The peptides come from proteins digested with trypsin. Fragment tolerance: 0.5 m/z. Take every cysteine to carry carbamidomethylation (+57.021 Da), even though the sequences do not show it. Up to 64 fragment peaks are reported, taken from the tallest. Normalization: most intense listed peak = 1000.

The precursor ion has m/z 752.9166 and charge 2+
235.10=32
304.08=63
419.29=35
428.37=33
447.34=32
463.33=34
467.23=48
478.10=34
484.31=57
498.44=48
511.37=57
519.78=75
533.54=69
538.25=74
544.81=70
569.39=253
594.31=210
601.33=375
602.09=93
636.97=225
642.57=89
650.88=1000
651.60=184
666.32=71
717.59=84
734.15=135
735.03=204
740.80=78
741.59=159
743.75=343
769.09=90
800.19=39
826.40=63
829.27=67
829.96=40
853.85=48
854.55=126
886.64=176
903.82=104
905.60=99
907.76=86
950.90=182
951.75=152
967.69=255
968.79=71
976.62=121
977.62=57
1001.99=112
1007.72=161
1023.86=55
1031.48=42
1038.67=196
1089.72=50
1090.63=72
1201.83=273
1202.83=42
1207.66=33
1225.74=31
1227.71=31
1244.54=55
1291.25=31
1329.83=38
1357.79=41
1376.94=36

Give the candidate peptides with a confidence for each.
  KRNVGGEIIAYVW - 0.99

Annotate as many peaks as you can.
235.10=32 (unassigned)
304.08=63 (unassigned)
419.29=35 (unassigned)
428.37=33 (unassigned)
447.34=32 (unassigned)
463.33=34 (unassigned)
467.23=48 (y3)
478.10=34 (unassigned)
484.31=57 (unassigned)
498.44=48 (b4)
511.37=57 (unassigned)
519.78=75 (unassigned)
533.54=69 (unassigned)
538.25=74 (unassigned)
544.81=70 (unassigned)
569.39=253 (unassigned)
594.31=210 (b6-H2O)
601.33=375 (b11++)
602.09=93 (unassigned)
636.97=225 (unassigned)
642.57=89 (unassigned)
650.88=1000 (b12++)
651.60=184 (y5)
666.32=71 (unassigned)
717.59=84 (unassigned)
734.15=135 (unassigned)
735.03=204 (unassigned)
740.80=78 (unassigned)
741.59=159 (b7)
743.75=343 (prec-H2O++)
769.09=90 (unassigned)
800.19=39 (unassigned)
826.40=63 (unassigned)
829.27=67 (unassigned)
829.96=40 (unassigned)
853.85=48 (unassigned)
854.55=126 (b8)
886.64=176 (unassigned)
903.82=104 (unassigned)
905.60=99 (unassigned)
907.76=86 (unassigned)
950.90=182 (y8 or b9-NH3)
951.75=152 (unassigned)
967.69=255 (b9)
968.79=71 (b9 isotope)
976.62=121 (unassigned)
977.62=57 (unassigned)
1001.99=112 (unassigned)
1007.72=161 (y9)
1023.86=55 (unassigned)
1031.48=42 (unassigned)
1038.67=196 (b10)
1089.72=50 (unassigned)
1090.63=72 (unassigned)
1201.83=273 (b11)
1202.83=42 (unassigned)
1207.66=33 (unassigned)
1225.74=31 (unassigned)
1227.71=31 (unassigned)
1244.54=55 (unassigned)
1291.25=31 (unassigned)
1329.83=38 (unassigned)
1357.79=41 (unassigned)
1376.94=36 (y12)

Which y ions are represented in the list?
y3, y5, y9 and y12.

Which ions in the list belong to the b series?
b4, b7, b8, b9, b10, b11 and b12.